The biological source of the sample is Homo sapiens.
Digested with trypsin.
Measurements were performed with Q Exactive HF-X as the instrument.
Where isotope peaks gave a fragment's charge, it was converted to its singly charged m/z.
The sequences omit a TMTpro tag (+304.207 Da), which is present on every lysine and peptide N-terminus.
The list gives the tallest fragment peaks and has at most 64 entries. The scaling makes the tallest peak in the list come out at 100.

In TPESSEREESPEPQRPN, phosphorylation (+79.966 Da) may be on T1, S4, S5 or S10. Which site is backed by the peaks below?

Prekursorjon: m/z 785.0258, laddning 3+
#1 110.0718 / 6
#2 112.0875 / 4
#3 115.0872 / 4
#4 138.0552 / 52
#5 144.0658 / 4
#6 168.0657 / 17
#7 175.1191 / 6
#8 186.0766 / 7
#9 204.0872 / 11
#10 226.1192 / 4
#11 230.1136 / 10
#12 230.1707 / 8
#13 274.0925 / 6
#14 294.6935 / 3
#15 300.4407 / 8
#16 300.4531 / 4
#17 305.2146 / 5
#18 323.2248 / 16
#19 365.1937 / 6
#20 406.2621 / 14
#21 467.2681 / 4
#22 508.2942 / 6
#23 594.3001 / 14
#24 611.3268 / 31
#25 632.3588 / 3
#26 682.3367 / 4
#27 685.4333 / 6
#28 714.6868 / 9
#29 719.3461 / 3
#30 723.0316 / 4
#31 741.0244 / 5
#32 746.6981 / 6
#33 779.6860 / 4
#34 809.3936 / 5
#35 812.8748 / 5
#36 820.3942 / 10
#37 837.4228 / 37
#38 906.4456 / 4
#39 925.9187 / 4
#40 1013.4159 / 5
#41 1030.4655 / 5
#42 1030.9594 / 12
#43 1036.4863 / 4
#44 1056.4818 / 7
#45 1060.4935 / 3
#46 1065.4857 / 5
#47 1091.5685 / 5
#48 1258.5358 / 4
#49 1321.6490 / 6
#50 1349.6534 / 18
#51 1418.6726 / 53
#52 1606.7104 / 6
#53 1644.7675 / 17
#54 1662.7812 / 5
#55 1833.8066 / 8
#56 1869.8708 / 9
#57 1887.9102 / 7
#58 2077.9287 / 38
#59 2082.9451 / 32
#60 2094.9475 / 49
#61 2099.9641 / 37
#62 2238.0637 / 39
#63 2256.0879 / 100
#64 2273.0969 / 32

The modification is placed on S10, which gives TPESSEREES[+79.9663]PEPQRPN. For b7 at 1091.5685 and b9 at 1349.6534, S10 gives a match and placement on S5 gives none. Compatible with b7 at 1091.5685 and b9 at 1349.6534: S10. Not compatible: S4. Supporting ion data: b1 at 406.2621, b7 at 1091.5685 and b9 at 1349.6534. Fit: S10, not T1.

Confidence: high
Identified fragments: immonium R-17 (112.09); y2 (230.11); tag ion (305.21); b1 (406.26); y5-17 (594.30); y5 (611.33); b3 (632.36); y7-17 (820.39); y7 (837.42); y8-98 (906.45); b7 (1091.57); a9 (1321.65); b9 (1349.65); b10-98 (1418.67); b12-98 (1644.77); b14-98 (1869.87)